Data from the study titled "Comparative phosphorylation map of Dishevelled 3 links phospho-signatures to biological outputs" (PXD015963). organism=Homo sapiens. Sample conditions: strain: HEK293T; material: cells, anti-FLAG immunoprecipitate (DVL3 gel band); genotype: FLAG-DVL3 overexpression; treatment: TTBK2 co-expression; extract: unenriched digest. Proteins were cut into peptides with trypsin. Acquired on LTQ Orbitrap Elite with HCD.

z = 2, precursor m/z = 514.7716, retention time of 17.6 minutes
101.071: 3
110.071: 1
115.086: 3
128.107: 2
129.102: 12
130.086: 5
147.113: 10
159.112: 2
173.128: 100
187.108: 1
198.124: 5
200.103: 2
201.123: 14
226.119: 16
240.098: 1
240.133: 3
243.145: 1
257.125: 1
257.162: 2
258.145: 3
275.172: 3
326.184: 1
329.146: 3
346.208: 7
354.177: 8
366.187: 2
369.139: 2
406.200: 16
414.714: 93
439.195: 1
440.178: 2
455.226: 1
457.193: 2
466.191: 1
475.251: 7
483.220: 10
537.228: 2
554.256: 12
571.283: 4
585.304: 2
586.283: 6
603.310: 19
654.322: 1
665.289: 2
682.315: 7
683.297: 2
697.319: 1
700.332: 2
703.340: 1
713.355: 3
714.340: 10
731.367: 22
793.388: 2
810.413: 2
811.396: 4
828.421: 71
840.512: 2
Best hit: SLPQQEAQK
Estimated confidence: 99%
Modified residues: none; Elemental formula: C43H73N13O16; Mass error: -1.1 ppm; Share of listed intensity explained: 91%; From protein: AP-2 complex subunit alpha-1 (AP2A1, O95782); Organism: Homo sapiens; Neutral mass: 1027.529 Da; Termini: one end was not made by the enzyme
Labelled peaks:
imm Q	101.071
y1-H2O	129.102
y1-NH3	130.086
y1	147.113
a2	173.128
internal-PQ-CO	198.124
internal-AQ	200.103
b2	201.123
internal-PQ	226.119
internal-QQ	257.125
y2-H2O	257.162
y2-NH3	258.145
y2	275.172
internal-QEA	329.146
y3	346.208
internal-PQQ	354.177
y6 2+	366.187
y7-NH3 2+	406.200
y7 2+	414.714
y4	475.251
internal-PQQE	483.220
internal-PQQEA	554.256
y5-H2O	585.304
y5-NH3	586.283
y5	603.310
internal-PQQEAQ	682.315
y6-H2O	713.355
y6-NH3	714.340
y6	731.367
y7-H2O	810.413
y7-NH3	811.396
y7	828.421